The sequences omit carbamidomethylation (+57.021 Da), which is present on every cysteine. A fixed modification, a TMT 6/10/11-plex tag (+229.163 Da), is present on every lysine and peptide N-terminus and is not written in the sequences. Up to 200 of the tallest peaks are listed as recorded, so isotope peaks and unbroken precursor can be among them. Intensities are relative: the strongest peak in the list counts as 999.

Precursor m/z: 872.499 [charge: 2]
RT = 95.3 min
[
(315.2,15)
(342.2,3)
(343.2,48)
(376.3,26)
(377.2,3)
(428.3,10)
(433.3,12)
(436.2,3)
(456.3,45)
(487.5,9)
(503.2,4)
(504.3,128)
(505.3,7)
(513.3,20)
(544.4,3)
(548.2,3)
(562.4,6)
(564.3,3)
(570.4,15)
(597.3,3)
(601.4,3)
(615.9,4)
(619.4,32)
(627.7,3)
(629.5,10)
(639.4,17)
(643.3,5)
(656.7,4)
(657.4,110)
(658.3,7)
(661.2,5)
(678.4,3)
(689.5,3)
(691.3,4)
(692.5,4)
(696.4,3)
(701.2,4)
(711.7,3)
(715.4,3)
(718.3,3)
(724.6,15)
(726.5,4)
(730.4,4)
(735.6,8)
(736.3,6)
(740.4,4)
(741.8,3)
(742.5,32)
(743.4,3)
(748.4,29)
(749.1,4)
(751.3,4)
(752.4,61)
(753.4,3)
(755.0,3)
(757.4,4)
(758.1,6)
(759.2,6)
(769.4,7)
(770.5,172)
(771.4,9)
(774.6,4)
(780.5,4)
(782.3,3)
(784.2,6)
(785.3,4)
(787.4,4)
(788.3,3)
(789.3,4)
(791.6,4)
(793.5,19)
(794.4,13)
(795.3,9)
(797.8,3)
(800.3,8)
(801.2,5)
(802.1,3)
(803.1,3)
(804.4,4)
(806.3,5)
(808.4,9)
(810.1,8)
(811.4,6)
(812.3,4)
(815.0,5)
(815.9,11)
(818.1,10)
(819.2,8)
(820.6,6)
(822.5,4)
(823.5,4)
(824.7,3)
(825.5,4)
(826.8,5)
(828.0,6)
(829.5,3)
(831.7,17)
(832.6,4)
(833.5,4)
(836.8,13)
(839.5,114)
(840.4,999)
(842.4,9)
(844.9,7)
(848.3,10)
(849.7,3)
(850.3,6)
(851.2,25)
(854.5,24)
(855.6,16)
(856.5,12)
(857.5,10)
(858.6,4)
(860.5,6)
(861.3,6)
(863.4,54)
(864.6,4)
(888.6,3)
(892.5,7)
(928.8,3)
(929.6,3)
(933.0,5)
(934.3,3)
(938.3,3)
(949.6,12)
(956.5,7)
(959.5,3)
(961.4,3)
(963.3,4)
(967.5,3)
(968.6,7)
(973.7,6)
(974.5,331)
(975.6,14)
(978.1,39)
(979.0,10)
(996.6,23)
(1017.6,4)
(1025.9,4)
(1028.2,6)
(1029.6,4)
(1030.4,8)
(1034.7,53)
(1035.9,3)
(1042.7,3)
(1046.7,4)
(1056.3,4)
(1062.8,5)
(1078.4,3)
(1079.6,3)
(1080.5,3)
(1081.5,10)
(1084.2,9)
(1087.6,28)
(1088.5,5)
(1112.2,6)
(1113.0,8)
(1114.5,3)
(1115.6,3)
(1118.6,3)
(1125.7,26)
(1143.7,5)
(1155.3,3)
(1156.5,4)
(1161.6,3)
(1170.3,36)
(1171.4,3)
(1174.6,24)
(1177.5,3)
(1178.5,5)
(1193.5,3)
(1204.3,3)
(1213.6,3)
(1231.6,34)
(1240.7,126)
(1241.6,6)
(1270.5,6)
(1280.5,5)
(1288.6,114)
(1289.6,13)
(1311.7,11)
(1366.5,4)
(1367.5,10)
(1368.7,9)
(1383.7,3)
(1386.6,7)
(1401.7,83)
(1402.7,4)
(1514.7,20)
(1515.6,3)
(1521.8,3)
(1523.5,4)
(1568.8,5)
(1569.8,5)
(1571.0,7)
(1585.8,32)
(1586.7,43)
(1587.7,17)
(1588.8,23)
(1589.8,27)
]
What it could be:
1. LIGGSIPEEDAGK 99%
Chemical formula: C71[13C]8H132N16[15N]2O25 | Matched intensity: 44% | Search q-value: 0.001 | Precursor neutral mass: 1742.983 Da
Marked peaks:
* 343.2 = b1
* 376.3 = y1
* 377.2 = y1 iso1
* 456.3 = b2
* 504.3 = y3
* 505.3 = y3 iso1
* 513.3 = b3
* 619.4 = y4
* 657.4 = b5
* 658.3 = b5 iso1
* 742.5 = a6
* 748.4 = y5
* 752.4 = b6-18
* 753.4 = b6-18 iso1
* 770.5 = b6
* 771.4 = b6 iso1
* 839.5 = a7
* 863.4 = p-18^2+
* 974.5 = y7
* 975.6 = y7 iso1
* 996.6 = b8
* 1087.6 = y8
* 1088.5 = y8 iso1
* 1125.7 = b9
* 1174.6 = y9
* 1231.6 = y10
* 1240.7 = b10
* 1241.6 = b10 iso1
* 1288.6 = y11
* 1289.6 = y11 iso1
* 1401.7 = y12
* 1402.7 = y12 iso1

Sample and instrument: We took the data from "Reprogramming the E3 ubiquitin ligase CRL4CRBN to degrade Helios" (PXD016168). The sample is from Homo sapiens. The sample: run type: fraction series; strain: Jurkat; material: cells; health: T-cell acute lymphoblastic leukemia cell line; time: 4 hours; tmt channels: vehicle (DMSO) x3, ALV1 1 µM, ALV2 1 µM; fraction: 2. Protease: trypsin. Instrument: Orbitrap Fusion Lumos; fragmentation: CID. Fragment m/z values are accurate only to about 0.5.